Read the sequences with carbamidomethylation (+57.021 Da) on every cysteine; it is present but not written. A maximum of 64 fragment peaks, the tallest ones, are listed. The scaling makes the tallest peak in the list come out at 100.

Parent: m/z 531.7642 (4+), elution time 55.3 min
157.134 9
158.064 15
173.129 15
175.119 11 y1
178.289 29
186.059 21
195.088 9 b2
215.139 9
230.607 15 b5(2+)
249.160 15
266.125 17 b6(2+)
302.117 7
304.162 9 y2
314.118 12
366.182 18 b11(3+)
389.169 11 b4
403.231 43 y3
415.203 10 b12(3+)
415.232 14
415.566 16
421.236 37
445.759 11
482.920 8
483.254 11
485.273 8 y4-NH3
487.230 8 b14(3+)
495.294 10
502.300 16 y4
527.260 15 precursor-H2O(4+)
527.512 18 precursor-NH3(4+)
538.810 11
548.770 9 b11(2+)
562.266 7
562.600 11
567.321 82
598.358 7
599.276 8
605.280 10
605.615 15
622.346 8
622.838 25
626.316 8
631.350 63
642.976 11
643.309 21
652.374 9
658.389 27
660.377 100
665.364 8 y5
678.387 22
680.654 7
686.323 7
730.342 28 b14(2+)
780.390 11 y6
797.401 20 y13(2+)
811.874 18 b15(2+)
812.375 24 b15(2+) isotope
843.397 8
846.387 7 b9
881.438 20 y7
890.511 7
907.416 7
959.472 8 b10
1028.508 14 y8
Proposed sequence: GHGHAASDIIHFTDYVVER (prob. 99%)
Formula: C94H138N28O29
Calculated mass: 2123.0185 Da
Precursor error: +4.3 ppm
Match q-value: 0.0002
From protein: Dihydromonapterin reductase (folM, P0AFS4)
Residues the ladder does not order: G1-H2, G3-H4, S7-I9

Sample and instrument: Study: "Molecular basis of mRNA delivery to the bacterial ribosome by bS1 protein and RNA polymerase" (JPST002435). The sample was prepared from Escherichia coli. Recorded for this sample: fraction: peptide SEC fraction 9. Enzyme: trypsin. The fragmentation method was HCD, and the measurements were made on Orbitrap Fusion Lumos.